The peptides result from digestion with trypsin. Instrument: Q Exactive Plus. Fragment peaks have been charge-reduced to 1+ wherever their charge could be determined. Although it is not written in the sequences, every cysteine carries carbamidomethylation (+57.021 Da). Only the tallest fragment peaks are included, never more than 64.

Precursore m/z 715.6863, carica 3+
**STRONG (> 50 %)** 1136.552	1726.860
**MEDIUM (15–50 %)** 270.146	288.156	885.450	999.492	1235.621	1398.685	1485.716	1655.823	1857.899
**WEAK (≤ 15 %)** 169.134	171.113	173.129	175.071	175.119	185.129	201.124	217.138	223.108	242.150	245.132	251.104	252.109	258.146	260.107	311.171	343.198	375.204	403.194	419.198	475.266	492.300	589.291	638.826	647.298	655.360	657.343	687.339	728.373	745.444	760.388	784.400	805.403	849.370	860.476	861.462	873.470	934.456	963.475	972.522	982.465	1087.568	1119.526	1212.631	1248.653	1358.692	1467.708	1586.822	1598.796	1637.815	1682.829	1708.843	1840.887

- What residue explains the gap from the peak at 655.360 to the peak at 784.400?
  The distance between the peaks is 129.040, which fits the residue mass of glutamate (E), 129.043.

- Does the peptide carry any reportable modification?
  No reportable modification.

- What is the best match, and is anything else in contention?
  SSLMAGLSYVHNTEYGFLR (prob. 0.99)

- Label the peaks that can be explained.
  171.113 -> GL internal; 173.129 -> SL-CO internal; 175.071 -> b2+; 175.119 -> y1+; 201.124 -> SL internal; 217.138 -> LM-CO internal; 223.108 -> SY-CO internal; 242.150 -> AGL internal; 245.132 -> LM internal; 251.104 -> SY internal; 252.109 -> HN internal; 258.146 -> GLS internal; 260.107 -> MAG internal; 270.146 -> b3-H2O+; 288.156 -> b3+; 419.198 -> b4+; 475.266 -> y4-NH3+; 655.360 -> y5+; 784.400 -> y6+; 885.450 -> y7+; 982.465 -> y8-NH3+; 999.492 -> y8+; 1119.526 -> y9-NH3+; 1136.552 -> y9+; 1235.621 -> y10+; 1398.685 -> y11+; 1467.708 -> y12-H2O+; 1485.716 -> y12+; 1598.796 -> y13+; 1637.815 -> y14-H2O+; 1655.823 -> y14+; 1708.843 -> y15-H2O+; 1726.860 -> y15+; 1840.887 -> y16-NH3+; 1857.899 -> y16+

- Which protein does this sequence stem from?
  MipA/OmpV family protein (HWQ14_18515, A0A7H8UHX4), residues 107 to 125 (not unique: other genes encoding it, 1).

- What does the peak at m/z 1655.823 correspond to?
  m/z 1655.823 = y14+; the last 14 residues (GLSYVHNTEYGFLR), charge 1+.

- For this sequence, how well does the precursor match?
  Computed m/z 715.6860, giving +0.5 ppm error.